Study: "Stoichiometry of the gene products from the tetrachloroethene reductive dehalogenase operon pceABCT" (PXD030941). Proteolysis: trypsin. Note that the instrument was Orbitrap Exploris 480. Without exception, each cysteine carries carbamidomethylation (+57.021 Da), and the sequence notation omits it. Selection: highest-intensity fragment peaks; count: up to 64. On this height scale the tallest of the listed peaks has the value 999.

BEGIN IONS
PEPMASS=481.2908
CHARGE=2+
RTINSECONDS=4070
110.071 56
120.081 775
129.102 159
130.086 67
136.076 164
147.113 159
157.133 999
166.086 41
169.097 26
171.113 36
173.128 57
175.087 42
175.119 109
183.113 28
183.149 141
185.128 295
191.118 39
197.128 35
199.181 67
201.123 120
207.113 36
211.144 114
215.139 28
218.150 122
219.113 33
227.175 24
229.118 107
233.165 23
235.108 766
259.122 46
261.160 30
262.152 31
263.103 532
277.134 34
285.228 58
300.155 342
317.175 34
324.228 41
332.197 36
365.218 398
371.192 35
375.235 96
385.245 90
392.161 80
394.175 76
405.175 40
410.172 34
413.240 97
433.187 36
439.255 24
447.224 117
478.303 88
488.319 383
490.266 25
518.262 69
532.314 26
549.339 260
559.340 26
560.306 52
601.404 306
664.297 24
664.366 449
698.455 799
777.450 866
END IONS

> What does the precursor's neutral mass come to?
The expression (m/z − 1.00728) × 2 evaluates to 960.567 Da.

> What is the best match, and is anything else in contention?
{"AILDAIFAK": 0.99}

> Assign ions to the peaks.
120.081 imm. F | 129.102 y1-H2O | 130.086 y1-NH3 | 147.113 y1 | 157.133 a2 | 185.128 b2 | 191.118 internal FA-CO | 199.181 internal IL-CO | 201.123 y2-NH3 | 218.150 y2 | 219.113 internal FA | 227.175 internal IL | 229.118 internal LD | 233.165 internal IF-CO | 261.160 internal IF | 300.155 internal LDA | 332.197 internal AIF | 365.218 y3 | 385.245 a4 | 413.240 b4 | 447.224 internal DAIF | 478.303 y4 | 532.314 y5-NH3 | 549.339 y5 | 664.366 y6 | 777.450 y7